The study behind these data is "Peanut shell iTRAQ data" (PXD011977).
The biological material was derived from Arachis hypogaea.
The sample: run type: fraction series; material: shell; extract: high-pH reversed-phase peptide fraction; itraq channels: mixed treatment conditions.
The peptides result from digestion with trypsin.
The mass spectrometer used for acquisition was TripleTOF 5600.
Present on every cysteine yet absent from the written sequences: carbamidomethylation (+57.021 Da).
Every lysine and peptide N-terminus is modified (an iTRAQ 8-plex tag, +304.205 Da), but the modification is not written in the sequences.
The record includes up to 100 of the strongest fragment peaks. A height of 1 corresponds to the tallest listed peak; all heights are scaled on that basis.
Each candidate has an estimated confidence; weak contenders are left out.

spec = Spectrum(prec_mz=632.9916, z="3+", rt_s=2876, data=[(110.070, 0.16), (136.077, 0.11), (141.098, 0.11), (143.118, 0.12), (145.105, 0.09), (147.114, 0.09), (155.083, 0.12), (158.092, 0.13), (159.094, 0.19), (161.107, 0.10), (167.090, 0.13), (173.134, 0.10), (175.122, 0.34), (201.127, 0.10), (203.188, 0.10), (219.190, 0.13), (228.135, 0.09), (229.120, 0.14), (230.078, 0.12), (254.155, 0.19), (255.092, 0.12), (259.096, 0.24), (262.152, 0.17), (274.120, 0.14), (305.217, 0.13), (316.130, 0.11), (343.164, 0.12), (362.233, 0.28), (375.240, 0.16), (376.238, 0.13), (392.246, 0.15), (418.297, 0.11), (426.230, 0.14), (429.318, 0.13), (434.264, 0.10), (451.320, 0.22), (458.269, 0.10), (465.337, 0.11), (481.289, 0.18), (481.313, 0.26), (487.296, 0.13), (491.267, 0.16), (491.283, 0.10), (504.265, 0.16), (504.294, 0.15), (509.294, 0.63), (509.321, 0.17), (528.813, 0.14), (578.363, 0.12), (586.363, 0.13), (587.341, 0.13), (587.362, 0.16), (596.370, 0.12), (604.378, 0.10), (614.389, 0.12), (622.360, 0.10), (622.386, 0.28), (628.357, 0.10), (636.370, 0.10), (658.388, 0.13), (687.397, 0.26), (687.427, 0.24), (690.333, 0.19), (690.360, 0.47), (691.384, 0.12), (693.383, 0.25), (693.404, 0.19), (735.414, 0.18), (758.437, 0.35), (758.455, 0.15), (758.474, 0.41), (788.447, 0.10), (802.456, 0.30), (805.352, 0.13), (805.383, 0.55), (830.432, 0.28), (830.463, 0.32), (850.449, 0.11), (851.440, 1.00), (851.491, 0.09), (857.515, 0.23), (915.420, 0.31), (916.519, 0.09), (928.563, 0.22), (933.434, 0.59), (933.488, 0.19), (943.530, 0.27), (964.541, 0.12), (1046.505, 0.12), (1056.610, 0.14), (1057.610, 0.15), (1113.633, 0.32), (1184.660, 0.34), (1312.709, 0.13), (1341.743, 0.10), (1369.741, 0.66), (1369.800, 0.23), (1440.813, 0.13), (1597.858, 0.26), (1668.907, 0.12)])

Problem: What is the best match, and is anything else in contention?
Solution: GFLNDLQDWELSR
Certainty: 99%

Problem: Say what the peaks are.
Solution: 158.092: y1-NH3+ | 159.094: imm. W | 175.122: y1+ | 262.152: y2+ | 343.164: internal LND | 362.233: b1+ | 375.240: y3+ | 481.313: a2+ | 491.283: b2-H2O+ | 509.294: b2+ | 604.378: b3-H2O+ | 622.386: b3+ | 690.360: y5+ | 805.383: y6+ | 851.440: b5+ | 915.420: y7-H2O+ | 933.434: y7+ | 964.541: b6+

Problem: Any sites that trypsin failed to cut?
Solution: No site was missed.

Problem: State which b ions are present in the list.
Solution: b1, b2, b3, b5 and b6.